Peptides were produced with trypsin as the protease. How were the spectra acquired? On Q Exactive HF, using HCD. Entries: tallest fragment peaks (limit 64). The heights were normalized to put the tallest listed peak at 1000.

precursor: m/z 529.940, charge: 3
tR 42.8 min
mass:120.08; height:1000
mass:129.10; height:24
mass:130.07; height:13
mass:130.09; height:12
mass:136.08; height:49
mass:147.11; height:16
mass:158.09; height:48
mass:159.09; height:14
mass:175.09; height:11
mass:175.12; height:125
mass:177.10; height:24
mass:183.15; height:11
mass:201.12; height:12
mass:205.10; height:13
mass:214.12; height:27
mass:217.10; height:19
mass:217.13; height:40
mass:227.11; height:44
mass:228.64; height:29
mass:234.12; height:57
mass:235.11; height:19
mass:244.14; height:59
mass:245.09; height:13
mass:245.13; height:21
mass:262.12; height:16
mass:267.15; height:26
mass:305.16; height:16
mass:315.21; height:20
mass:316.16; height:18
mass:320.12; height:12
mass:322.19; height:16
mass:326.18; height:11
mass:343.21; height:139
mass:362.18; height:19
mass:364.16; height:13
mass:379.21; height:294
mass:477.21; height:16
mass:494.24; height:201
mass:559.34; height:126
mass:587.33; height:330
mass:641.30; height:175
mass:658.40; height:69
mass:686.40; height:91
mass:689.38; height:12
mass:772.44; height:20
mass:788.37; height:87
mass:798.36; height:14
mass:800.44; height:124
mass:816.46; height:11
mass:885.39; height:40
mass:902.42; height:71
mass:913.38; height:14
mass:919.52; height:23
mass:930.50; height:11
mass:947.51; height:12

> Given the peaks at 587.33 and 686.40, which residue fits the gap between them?
The residue mass of valine (V) is 99.07, which matches the gap of 99.07.

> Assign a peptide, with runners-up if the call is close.
* SRVPFVNFFDGFR (secure, 99%)

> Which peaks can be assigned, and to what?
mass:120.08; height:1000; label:immonium F
mass:129.10; height:24; label:unassigned
mass:130.07; height:13; label:unassigned
mass:130.09; height:12; label:unassigned
mass:136.08; height:49; label:unassigned
mass:147.11; height:16; label:unassigned
mass:158.09; height:48; label:y1-NH3+
mass:159.09; height:14; label:unassigned
mass:175.09; height:11; label:unassigned
mass:175.12; height:125; label:y1+
mass:177.10; height:24; label:GF-CO internal
mass:183.15; height:11; label:unassigned
mass:201.12; height:12; label:unassigned
mass:205.10; height:13; label:GF internal
mass:214.12; height:27; label:VN internal
mass:217.10; height:19; label:unassigned
mass:217.13; height:40; label:PF-CO internal
mass:227.11; height:44; label:b2-NH3+
mass:228.64; height:29; label:unassigned
mass:234.12; height:57; label:NF-CO internal
mass:235.11; height:19; label:unassigned
mass:244.14; height:59; label:b2+
mass:245.09; height:13; label:unassigned
mass:245.13; height:21; label:PF internal
mass:262.12; height:16; label:NF internal
mass:267.15; height:26; label:unassigned
mass:305.16; height:16; label:y2-NH3+
mass:315.21; height:20; label:a3+
mass:316.16; height:18; label:unassigned
mass:320.12; height:12; label:FDG internal
mass:322.19; height:16; label:y2+
mass:326.18; height:11; label:b3-NH3+
mass:343.21; height:139; label:b3+
mass:362.18; height:19; label:y3-NH3+
mass:364.16; height:13; label:unassigned
mass:379.21; height:294; label:y3+
mass:477.21; height:16; label:y4-NH3+
mass:494.24; height:201; label:y4+
mass:559.34; height:126; label:a5+
mass:587.33; height:330; label:b5+
mass:641.30; height:175; label:y5+
mass:658.40; height:69; label:a6+
mass:686.40; height:91; label:b6+
mass:689.38; height:12; label:unassigned
mass:772.44; height:20; label:a7+
mass:788.37; height:87; label:y6+
mass:798.36; height:14; label:unassigned
mass:800.44; height:124; label:b7+
mass:816.46; height:11; label:unassigned
mass:885.39; height:40; label:y7-NH3+
mass:902.42; height:71; label:y7+
mass:913.38; height:14; label:unassigned
mass:919.52; height:23; label:a8+
mass:930.50; height:11; label:unassigned
mass:947.51; height:12; label:b8+

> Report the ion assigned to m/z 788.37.
At m/z 788.37: y6+, corresponding to the last 6 residues (FFDGFR), charge 1+.

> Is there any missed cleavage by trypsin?
Cleavage did not occur after R2; the total is 1.

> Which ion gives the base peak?
The ion observed at m/z 120.08 is immonium F. It represents the immonium ion of phenylalanine.

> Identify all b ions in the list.
b2, b3, b5, b6, b7 and b8.